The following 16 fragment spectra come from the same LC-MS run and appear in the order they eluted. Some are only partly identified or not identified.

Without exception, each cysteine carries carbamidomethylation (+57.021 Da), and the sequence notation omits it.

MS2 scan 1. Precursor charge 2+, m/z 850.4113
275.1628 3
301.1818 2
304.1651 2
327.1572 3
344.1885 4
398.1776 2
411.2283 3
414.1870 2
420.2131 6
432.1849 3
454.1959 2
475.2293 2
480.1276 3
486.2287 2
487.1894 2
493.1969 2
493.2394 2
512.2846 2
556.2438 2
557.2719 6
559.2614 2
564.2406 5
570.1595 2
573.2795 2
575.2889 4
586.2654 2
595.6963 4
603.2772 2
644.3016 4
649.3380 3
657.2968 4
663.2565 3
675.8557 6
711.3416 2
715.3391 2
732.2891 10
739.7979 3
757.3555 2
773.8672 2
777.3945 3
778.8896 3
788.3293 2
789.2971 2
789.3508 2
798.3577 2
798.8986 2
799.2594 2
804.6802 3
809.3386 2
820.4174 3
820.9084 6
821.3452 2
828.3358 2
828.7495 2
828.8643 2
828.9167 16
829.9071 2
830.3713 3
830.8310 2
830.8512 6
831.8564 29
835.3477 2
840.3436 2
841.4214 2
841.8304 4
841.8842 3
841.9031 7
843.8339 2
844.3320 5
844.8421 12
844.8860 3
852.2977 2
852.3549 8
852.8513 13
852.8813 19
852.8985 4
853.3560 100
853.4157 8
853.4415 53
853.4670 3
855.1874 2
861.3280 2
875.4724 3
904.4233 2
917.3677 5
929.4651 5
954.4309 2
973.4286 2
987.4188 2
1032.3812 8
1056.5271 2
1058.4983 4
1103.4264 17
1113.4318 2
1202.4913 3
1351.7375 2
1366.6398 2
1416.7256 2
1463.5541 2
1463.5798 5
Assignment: no peptide assigned

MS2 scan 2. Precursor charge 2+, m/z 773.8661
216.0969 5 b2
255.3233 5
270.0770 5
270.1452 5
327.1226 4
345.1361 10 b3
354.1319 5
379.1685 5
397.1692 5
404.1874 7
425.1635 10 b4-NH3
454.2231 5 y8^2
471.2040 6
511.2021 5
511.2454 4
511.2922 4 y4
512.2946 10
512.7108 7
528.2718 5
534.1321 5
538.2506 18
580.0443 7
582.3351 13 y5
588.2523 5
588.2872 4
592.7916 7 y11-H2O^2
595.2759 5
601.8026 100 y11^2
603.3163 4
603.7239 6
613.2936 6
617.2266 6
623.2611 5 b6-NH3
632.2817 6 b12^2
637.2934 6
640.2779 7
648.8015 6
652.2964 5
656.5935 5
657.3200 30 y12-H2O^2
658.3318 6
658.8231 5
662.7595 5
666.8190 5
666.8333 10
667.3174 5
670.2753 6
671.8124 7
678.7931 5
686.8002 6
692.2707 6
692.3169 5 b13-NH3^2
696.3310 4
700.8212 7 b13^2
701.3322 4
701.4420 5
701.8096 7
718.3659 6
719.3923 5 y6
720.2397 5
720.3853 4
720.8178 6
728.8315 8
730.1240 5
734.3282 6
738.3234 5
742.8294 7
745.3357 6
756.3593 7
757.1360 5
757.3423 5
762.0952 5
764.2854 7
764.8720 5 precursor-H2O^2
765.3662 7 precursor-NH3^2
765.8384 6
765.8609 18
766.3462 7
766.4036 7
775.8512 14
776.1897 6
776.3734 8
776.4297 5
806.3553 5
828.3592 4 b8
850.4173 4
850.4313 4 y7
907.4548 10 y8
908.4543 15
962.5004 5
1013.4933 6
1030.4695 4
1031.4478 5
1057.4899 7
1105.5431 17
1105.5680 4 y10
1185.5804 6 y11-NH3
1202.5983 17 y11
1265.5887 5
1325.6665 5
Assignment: TNEPPTGMHANLHK - 0.99
Backbone bonds with an ion: 10 of 13 | Order not fixed by the main ion series: T1-N2, P5-T6, N11-L12

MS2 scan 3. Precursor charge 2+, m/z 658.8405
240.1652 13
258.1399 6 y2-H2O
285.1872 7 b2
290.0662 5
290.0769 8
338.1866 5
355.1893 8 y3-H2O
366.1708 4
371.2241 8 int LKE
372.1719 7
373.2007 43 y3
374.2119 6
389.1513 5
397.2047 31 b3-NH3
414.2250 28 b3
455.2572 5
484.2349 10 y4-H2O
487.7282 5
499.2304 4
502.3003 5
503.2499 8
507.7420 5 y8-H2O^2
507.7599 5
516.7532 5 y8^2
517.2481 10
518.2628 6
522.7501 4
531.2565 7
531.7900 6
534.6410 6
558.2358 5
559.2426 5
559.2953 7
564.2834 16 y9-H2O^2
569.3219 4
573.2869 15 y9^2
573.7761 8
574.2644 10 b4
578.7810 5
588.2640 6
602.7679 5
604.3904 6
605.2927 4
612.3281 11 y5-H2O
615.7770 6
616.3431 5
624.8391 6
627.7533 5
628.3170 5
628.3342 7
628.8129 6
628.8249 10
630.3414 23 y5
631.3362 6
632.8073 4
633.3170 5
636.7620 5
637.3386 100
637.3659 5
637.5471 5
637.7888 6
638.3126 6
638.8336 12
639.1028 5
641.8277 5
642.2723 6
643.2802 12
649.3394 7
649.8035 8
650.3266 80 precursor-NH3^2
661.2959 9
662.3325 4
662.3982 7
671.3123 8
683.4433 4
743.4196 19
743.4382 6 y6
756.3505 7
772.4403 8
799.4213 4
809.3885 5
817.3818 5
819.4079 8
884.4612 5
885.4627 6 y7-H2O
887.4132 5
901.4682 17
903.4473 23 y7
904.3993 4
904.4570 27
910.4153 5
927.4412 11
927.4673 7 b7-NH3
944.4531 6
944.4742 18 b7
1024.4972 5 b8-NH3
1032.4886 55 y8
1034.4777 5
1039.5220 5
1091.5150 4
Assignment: K[Carbamyl]LECLKEPEK - 0.90
Backbone bonds with an ion: 6 of 9 | Order not fixed by the main ion series: K6-E7, P8-K10

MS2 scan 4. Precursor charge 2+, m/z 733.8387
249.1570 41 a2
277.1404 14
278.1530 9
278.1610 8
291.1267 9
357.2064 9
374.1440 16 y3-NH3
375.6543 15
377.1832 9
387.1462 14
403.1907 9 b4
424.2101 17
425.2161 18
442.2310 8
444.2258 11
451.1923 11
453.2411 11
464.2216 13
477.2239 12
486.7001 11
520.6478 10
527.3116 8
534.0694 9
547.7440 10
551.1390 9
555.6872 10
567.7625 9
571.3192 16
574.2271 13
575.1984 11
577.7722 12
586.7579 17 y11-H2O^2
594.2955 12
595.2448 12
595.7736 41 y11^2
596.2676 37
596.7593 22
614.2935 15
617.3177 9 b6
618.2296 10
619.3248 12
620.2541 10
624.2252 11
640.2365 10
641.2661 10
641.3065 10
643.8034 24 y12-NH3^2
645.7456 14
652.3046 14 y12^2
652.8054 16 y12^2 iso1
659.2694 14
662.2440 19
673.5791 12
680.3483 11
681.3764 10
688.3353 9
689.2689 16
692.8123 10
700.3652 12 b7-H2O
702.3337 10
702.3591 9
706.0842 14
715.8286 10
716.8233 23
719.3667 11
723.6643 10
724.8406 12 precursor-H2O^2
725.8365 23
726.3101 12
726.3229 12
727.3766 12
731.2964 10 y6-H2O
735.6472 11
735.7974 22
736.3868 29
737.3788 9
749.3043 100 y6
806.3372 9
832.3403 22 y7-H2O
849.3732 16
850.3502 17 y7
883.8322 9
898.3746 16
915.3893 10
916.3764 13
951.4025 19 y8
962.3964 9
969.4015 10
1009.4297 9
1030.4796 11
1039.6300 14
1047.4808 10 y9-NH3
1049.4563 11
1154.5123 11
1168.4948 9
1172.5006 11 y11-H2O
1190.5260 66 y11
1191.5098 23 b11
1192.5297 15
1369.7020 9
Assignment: YLGS[Dehydrated]LTTPTCDEK - 0.75; alternatively YLGSLT[Dehydrated]TPTCDEK - 0.10
The doubt is over which residue is modified.

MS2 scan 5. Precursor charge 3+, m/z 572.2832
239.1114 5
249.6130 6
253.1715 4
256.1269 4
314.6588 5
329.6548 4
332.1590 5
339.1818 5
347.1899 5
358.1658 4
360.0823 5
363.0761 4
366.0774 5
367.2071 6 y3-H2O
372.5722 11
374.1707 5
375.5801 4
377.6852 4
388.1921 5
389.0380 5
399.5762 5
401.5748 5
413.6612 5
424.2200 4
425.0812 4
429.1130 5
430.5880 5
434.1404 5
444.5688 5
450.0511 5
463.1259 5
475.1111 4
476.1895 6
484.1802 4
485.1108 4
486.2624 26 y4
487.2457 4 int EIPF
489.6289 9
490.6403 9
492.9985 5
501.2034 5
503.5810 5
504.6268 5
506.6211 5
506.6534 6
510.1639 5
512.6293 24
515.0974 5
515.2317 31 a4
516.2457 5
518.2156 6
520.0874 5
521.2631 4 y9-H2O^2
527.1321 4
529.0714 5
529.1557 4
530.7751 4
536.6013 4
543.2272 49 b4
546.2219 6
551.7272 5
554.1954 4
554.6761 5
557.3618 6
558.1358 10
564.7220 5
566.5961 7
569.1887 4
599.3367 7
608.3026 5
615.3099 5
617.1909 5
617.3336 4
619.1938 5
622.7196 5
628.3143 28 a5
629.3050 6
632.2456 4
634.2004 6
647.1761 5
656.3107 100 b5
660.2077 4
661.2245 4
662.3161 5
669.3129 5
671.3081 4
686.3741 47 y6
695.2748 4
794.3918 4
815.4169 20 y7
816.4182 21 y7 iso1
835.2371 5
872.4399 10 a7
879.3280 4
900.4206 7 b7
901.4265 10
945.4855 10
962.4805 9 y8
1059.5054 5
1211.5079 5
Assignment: RPCEIPFESLTTHK - 0.90
Backbone bonds with an ion: 6 of 13 | Order not fixed by the main ion series: R1-E4, S9-L10, T11-K14

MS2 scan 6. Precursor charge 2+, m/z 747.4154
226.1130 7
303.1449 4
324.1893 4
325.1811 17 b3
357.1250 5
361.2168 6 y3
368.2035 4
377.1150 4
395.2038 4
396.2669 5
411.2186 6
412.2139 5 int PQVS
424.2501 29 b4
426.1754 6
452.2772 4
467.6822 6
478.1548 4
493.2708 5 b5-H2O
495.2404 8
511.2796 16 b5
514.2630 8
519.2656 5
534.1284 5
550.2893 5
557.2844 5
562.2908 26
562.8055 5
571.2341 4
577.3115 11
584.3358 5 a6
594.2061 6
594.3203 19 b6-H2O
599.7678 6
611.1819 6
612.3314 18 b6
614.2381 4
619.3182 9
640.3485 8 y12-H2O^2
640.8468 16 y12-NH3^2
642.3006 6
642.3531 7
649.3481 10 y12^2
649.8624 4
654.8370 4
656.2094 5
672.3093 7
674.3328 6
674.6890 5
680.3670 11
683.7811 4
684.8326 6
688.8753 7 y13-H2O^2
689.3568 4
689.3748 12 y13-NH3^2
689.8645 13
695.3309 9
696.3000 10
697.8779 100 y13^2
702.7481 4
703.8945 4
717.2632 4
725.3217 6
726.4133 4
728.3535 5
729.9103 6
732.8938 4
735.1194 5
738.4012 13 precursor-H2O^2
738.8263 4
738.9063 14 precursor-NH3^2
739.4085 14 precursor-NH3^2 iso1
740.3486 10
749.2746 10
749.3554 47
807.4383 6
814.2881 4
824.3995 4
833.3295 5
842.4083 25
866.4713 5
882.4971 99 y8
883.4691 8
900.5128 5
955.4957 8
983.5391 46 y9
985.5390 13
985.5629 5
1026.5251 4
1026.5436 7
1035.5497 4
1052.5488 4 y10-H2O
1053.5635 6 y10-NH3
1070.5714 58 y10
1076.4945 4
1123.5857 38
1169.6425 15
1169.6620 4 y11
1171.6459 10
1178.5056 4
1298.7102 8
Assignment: VPQVSTPT[Dehydrated]LVEVSR - 0.55; alternatively VPQVSTPTLVE[Dehydrated]VSR - 0.25; alternatively VPQVSTPTLVEVS[Dehydrated]R - 0.05
The doubt is over which residue is modified.

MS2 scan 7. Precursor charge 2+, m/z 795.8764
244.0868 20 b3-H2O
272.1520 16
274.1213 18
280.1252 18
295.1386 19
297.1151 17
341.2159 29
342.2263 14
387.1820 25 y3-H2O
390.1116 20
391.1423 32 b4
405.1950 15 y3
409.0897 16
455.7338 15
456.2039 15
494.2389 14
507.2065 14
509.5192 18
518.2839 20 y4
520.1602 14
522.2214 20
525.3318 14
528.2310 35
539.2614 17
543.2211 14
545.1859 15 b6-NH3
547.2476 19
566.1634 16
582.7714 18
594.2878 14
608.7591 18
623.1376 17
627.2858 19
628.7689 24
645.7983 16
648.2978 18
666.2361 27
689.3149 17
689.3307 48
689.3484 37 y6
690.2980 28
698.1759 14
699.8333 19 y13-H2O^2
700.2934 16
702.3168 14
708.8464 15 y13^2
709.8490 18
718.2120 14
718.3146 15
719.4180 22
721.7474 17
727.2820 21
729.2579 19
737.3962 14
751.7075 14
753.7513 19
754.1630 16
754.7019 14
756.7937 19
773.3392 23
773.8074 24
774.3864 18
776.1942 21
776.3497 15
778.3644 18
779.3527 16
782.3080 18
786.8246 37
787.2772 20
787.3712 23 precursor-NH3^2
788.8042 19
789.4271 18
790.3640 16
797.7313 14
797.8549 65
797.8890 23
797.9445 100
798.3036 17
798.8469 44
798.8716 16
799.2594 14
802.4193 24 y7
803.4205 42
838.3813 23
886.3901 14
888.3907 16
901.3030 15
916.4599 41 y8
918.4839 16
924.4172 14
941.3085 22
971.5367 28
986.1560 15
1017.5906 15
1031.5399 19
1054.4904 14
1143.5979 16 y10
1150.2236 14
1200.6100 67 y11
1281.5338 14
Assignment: SSSEGNLNLGNLEEK - 0.99
Backbone bonds with an ion: 8 of 14 | Order not fixed by the main ion series: S3-E4, N6-L7, G10-N11, E13-K15

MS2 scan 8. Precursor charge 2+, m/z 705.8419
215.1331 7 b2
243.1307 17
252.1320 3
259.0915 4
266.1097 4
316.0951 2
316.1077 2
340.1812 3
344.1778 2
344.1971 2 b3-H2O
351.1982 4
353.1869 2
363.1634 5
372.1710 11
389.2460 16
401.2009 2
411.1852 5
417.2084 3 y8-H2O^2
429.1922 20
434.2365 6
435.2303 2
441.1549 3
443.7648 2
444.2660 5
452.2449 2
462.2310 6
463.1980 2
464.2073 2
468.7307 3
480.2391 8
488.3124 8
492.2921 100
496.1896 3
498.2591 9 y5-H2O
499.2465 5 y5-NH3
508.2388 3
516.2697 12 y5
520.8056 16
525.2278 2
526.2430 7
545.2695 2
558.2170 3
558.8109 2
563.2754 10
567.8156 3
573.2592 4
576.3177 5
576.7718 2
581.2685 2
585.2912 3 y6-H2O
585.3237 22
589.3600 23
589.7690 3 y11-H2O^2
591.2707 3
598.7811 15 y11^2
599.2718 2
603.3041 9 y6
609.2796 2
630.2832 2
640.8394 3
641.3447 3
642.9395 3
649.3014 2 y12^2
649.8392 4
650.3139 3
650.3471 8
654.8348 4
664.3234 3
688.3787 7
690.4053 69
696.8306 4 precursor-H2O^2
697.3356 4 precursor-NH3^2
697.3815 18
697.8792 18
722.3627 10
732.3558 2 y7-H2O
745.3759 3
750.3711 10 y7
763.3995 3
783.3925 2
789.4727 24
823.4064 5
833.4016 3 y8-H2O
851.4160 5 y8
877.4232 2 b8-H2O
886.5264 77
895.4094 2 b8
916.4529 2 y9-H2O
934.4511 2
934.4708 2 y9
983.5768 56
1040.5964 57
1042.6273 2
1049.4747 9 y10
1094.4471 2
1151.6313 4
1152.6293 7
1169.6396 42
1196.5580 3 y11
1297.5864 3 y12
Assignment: LTFDT[Dehydrated]TFSPNTGK - 0.30; alternatively LTFD[Dehydrated]TTFSPNTGK - 0.05
The doubt is over which residue is modified.

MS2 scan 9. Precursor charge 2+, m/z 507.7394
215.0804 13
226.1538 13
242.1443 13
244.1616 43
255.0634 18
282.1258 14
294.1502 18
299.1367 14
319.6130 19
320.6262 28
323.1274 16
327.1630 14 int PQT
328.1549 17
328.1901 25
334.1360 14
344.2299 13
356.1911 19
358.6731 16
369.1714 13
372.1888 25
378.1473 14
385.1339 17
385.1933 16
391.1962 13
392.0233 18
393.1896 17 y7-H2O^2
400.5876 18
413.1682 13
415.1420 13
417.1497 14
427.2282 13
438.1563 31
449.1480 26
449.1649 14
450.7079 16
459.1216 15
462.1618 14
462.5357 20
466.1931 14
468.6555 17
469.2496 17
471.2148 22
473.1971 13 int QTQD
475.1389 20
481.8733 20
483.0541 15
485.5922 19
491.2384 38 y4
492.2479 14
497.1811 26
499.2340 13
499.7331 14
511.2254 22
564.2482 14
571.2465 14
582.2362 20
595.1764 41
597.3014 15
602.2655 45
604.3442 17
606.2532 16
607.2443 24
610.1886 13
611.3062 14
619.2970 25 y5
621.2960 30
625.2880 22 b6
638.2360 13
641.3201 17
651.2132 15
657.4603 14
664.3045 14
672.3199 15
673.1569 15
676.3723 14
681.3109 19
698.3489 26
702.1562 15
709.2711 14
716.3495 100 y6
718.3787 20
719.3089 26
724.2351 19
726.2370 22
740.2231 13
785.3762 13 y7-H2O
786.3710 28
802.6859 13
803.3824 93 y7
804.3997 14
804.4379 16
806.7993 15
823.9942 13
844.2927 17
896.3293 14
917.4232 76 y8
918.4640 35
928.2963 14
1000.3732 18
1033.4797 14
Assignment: PNSPQTQDK - 0.99
Backbone bonds with an ion: 6 of 8 | Order not fixed by the main ion series: Q7-K9

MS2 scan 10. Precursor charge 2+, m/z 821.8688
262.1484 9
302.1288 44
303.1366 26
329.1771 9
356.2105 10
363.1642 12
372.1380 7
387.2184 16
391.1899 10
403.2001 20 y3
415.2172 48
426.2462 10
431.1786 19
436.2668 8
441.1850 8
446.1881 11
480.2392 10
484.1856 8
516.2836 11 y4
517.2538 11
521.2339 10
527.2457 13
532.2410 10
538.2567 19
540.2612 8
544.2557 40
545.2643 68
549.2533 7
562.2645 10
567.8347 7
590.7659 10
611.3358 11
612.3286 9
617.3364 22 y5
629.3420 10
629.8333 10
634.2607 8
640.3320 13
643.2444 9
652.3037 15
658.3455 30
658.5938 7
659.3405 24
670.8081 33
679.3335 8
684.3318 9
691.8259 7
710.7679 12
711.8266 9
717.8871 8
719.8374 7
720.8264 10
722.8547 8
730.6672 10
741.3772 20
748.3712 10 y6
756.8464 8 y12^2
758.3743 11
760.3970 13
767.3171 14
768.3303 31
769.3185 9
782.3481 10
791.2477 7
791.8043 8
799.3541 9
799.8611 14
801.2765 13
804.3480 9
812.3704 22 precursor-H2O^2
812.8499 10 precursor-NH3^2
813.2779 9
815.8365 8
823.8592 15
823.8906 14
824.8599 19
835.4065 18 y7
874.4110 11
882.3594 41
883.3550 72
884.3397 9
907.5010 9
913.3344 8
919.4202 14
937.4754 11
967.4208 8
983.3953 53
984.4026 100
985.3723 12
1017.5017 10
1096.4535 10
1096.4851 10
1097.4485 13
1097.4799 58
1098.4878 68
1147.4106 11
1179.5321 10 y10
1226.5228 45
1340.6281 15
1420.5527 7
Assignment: EWFNTESMTLNNR via the M+1 peak - 0.80

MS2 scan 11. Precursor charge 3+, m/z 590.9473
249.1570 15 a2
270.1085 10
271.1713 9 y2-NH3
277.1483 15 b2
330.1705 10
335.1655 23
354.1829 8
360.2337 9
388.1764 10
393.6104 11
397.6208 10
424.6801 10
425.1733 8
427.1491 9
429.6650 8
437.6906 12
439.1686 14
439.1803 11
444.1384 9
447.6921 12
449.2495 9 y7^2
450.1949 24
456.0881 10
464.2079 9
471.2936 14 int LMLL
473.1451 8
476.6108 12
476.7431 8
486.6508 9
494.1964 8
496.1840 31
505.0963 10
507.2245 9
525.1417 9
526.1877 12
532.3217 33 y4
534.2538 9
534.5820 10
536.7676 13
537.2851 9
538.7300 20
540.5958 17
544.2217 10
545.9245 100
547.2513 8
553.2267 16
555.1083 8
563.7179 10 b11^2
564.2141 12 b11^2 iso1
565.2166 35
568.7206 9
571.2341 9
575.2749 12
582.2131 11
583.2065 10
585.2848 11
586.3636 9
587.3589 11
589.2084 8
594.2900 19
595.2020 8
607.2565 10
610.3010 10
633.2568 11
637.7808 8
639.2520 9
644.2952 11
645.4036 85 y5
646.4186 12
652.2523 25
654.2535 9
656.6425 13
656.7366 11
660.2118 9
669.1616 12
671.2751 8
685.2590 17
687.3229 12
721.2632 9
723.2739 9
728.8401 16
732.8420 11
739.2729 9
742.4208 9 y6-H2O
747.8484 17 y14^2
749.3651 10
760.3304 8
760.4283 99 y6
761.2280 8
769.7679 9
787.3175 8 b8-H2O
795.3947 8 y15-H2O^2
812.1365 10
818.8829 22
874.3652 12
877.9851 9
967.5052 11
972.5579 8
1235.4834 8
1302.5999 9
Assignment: YLGPGDDSS[Dehydrated]HDLMLLR - 0.10; alternatively YLGPGD[Dehydrated]DSSHDLMLLR - 0.10; alternatively YLGPGDD[Dehydrated]SSHDLMLLR - 0.10; alternatively YLGPGDDS[Dehydrated]SHDLMLLR - 0.10
The doubt is over which residue is modified.

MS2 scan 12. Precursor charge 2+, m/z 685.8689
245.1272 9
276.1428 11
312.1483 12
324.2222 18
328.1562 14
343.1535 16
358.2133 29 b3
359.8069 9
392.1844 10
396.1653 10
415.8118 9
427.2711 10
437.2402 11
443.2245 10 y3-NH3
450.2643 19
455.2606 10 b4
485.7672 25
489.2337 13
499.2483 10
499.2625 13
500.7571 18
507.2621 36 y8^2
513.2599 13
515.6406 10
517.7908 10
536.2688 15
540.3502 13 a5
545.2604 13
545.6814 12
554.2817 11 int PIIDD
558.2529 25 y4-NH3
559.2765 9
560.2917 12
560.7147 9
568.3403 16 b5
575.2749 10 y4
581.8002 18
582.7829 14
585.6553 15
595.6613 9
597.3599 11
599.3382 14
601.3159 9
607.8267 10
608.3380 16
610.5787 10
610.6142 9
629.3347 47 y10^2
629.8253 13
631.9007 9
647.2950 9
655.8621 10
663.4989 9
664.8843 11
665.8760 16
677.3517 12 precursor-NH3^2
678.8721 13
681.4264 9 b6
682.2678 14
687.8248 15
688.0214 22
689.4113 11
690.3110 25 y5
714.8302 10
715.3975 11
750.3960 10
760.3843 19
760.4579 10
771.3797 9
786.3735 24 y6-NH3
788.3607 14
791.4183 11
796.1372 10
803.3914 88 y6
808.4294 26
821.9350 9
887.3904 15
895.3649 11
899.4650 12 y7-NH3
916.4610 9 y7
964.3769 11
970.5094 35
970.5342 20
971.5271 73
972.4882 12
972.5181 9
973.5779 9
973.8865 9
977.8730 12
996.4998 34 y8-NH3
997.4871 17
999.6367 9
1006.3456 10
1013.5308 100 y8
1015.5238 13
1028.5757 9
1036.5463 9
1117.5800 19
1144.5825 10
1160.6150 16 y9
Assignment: LPFPIIDDK[Carbamyl]NR - 0.90
Backbone bonds with an ion: 7 of 10 | Order not fixed by the main ion series: D8-R11

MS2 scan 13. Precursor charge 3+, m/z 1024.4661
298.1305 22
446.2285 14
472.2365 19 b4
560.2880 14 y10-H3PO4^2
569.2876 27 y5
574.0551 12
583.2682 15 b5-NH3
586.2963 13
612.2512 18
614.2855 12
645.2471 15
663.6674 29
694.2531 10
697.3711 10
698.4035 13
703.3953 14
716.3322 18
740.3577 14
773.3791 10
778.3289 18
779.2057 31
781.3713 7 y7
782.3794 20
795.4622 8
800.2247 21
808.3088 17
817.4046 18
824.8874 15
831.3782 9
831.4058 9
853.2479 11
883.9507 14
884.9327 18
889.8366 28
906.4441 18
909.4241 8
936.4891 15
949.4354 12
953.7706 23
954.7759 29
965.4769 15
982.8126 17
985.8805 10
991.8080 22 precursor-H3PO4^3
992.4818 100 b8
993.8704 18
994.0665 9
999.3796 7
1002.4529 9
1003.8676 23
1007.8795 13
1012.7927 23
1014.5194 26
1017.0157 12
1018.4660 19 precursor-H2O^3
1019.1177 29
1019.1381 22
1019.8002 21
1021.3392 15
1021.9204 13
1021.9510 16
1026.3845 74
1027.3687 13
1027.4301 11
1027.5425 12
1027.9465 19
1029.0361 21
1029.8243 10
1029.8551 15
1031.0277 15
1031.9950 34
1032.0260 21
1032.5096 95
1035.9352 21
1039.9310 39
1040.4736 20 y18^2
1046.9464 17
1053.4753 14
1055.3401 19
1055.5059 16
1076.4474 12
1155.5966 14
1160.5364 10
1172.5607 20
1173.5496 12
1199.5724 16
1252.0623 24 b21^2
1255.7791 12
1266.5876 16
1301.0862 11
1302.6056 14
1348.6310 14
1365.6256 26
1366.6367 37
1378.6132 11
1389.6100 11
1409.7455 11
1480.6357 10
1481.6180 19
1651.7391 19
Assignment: VDKEQQTYFSESEIVAIS[Phospho]RPDSSFTK - 0.30

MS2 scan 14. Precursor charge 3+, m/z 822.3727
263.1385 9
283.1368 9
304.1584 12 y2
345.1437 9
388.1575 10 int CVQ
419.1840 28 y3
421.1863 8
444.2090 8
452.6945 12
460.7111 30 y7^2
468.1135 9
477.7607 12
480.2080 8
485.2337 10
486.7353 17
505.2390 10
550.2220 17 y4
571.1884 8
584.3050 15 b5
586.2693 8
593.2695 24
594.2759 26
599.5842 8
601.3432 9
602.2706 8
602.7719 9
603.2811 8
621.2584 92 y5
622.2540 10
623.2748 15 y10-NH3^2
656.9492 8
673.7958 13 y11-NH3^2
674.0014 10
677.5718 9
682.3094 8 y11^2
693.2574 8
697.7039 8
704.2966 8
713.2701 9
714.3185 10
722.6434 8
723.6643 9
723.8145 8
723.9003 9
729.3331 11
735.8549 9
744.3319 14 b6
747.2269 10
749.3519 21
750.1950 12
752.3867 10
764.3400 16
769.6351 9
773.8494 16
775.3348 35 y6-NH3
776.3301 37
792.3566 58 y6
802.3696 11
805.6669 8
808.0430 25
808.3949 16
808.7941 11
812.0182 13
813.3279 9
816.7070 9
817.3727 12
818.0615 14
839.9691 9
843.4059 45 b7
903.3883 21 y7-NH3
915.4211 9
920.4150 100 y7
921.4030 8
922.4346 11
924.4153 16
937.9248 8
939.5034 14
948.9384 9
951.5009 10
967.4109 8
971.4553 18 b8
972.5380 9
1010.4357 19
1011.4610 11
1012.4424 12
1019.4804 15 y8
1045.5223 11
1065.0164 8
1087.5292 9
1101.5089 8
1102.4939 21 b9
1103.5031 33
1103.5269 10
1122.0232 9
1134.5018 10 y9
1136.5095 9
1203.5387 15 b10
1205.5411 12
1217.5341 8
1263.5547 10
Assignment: LPLMECVQMTQDVQK[Carbamyl]AMDER - 0.90
Backbone bonds with an ion: 14 of 19 | Order not fixed by the main ion series: L1-E5, E19-R20

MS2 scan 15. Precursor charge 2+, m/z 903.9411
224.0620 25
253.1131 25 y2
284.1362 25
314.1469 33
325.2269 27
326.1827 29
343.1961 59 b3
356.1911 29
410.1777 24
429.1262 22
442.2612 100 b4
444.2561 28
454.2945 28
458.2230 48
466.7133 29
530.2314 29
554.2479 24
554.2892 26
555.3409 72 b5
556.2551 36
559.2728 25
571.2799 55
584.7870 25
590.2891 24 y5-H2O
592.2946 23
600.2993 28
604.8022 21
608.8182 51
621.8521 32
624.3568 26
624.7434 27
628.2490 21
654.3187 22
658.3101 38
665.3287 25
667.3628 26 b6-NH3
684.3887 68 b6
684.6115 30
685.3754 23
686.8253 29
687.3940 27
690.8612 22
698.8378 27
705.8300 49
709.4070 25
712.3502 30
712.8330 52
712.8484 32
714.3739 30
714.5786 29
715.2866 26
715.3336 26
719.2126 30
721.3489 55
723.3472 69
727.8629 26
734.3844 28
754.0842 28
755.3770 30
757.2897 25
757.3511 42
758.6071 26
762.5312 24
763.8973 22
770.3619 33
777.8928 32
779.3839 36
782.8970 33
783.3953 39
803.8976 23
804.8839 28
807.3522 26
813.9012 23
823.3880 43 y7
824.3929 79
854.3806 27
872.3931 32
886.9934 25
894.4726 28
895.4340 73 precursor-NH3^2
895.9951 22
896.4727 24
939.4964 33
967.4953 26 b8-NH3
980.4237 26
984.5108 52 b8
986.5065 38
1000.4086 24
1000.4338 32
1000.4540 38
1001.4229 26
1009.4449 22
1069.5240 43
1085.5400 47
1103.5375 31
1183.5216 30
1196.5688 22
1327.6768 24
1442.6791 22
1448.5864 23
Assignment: LTQVIENWTNQNLSF - 0.85
Backbone bonds with an ion: 6 of 14 | Order not fixed by the main ion series: L1-Q3, N7-W8, T9-L13, S14-F15

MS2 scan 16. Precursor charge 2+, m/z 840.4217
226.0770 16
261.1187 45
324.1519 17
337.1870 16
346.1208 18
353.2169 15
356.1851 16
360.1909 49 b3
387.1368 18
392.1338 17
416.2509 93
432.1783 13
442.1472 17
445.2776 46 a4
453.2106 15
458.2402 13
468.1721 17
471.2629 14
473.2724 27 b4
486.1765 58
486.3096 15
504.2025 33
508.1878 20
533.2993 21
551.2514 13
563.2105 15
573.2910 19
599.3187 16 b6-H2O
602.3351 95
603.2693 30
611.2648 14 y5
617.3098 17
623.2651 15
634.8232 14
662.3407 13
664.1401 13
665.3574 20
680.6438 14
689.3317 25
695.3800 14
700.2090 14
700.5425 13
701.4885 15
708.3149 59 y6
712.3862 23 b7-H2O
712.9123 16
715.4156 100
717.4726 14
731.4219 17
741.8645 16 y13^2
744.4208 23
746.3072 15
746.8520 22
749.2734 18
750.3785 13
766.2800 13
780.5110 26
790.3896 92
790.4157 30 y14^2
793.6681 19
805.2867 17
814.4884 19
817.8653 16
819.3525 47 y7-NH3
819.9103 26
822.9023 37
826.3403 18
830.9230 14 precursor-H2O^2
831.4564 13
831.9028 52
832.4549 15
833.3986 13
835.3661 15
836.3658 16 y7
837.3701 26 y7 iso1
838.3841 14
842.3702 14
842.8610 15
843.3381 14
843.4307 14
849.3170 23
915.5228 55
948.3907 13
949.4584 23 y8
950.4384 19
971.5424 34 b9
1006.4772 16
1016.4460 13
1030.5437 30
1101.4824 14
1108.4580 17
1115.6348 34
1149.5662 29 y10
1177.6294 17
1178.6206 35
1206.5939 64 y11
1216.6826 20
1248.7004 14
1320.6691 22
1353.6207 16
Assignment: VPYLGSLLQPFSDDK via the M+1 peak - 0.65

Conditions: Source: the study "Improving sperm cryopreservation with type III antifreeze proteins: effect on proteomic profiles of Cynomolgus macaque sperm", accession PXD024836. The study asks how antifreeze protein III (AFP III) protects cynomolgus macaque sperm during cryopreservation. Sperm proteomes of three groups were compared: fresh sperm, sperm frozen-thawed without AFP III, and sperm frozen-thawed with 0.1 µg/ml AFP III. Sample details: organism: Macaca fascicularis; material: sperm. Proteolysis: trypsin. The mass spectrometer was timsTOF Pro.